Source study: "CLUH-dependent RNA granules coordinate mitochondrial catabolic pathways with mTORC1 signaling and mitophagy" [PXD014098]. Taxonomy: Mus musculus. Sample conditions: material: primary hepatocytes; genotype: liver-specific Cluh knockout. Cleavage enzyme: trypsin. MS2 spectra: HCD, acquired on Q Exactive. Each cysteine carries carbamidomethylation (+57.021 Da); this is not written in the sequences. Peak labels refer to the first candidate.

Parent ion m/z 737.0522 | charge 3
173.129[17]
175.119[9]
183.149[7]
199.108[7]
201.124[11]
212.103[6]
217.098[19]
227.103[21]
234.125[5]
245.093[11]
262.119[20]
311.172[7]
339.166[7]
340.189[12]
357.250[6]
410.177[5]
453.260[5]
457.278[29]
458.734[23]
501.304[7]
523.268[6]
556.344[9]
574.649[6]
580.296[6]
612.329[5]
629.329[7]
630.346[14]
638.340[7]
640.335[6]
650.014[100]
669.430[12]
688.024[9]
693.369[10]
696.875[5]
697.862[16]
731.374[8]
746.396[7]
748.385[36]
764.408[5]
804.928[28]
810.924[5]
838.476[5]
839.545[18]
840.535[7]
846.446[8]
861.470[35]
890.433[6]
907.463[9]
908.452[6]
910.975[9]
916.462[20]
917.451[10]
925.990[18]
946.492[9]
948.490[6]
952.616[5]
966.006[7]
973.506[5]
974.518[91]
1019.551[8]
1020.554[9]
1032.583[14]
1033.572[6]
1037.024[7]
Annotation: y1+ at 175.119, y8+ at 916.462, y8++ at 458.734, y11++ at 629.329, y12++ at 697.862, y13++ at 748.385, y14++ at 804.928, y15++ at 861.470, y16++ at 925.990, y17++ at 974.518, y17+++ at 650.014, b2+ at 262.119, y17-NH3++ at 966.006, b2-NH3+ at 245.093, b11-H2O++ at 638.340, a2+ at 234.125, parent-NH3+++ at 731.374, int(PEL) at 340.189
Ranked matches:
* FNPELITHILDGSPENTRR, probability 99%
PTMs: none
Calculated mass: 2208.1287 Da
Mass error: +2.7 ppm
Share of listed intensity explained: 53%
Bond coverage: 9 of 18
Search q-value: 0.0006
Measured neutral mass: 2208.135 Da
Termini: one end was not made by the enzyme